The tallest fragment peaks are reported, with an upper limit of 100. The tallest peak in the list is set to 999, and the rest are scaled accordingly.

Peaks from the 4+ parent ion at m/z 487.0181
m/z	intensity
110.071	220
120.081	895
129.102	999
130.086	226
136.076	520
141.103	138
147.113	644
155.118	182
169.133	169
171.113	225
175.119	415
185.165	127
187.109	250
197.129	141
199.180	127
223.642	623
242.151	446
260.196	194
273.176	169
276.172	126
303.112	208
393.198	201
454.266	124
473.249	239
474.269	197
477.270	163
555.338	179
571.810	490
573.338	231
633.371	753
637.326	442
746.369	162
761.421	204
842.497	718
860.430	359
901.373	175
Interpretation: FKTPVVMGNEPDKEILK [99%]
Modifications: none; Calculated mass: 1944.0390 Da; Mass error: +2.2 ppm; Cleavages seen: 8 of 16; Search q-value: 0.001; Protein match: T-complex protein 1 subunit zeta (LOC101258617, A0A3Q7FJZ3); Observed mass: 1944.043 Da
Fragment assignments: 147.11 (y1), 260.20 (y2), 842.50 (y7), 571.81 (y10 2+), 637.33 (y11 2+), 276.17 (b2), 474.27 (b4), 573.34 (b5), 129.10 (y1-H2O), 130.09 (y1-NH3), 477.27 (y8-H2O 2+), 555.34 (b5-H2O), 303.11 (internal MGN), 120.08 (immonium F)

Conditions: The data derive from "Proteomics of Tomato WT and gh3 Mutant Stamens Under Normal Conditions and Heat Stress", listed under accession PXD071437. Sample origin: Solanum lycopersicum. Sample conditions: strain: Micro-Tom; material: stamens from 10 mm floral buds. The protease used was trypsin. The mass spectrometer used for acquisition was Q Exactive.